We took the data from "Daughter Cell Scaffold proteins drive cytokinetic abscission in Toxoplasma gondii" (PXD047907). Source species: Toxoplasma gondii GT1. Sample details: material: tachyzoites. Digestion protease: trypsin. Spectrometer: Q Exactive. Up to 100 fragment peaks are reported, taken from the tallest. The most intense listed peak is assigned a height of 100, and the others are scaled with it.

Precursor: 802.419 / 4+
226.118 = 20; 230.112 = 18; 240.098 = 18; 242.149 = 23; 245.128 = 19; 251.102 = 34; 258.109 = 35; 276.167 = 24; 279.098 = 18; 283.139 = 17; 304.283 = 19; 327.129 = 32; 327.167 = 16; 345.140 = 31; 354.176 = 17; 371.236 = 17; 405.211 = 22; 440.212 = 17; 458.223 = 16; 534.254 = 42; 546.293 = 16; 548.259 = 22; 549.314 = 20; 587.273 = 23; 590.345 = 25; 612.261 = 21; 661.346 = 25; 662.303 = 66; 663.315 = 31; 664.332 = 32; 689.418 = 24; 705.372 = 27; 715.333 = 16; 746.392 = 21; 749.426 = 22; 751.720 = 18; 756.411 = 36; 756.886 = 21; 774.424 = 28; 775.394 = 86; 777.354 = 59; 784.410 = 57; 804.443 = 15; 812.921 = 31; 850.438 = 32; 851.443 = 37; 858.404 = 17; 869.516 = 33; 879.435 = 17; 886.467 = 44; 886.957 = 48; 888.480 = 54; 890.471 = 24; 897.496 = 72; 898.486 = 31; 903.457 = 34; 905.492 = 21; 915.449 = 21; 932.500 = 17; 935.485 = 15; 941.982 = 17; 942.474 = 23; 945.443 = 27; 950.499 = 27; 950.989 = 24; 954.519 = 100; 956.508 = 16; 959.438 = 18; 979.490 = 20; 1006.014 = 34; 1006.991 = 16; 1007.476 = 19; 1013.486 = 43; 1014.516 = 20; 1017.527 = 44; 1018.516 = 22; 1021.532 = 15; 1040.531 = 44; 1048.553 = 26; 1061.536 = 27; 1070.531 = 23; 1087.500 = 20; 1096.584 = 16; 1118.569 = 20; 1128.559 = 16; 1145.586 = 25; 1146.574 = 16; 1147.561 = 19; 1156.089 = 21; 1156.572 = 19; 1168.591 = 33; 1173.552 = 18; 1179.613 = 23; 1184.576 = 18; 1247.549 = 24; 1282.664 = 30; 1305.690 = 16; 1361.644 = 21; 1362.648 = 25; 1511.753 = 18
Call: LC[Carbamidomethyl]RPGSILGPQQQFLTEIQHELLQMNR
Match probability: 99%
PTMs: carbamidomethylation on C2
Explained intensity: 29%
Cleavages seen: 14 of 26
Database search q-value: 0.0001
Protein's organism: Toxoplasma gondii
Precursor neutral mass: 3205.647 Da
Peak annotations: 283.139: GPQ internal; 327.167: b6-H2O++; 354.176: PQQ internal; 548.259: y4; 661.346: y5; 751.720: y18+++; 756.411: a7; 774.424: y6; 784.410: b7; 812.921: y13++; 886.467: y14++; 890.471: b16-NH3++; 897.496: b8; 903.457: y7; 941.982: y15-NH3++; 950.499: y15++; 954.519: b9; 1006.014: y16-NH3++; 1014.516: y16++; 1040.531: y8; 1118.569: y18-NH3++; 1146.574: y19-H2O++; 1168.591: y9; 1179.613: b11; 1511.753: y12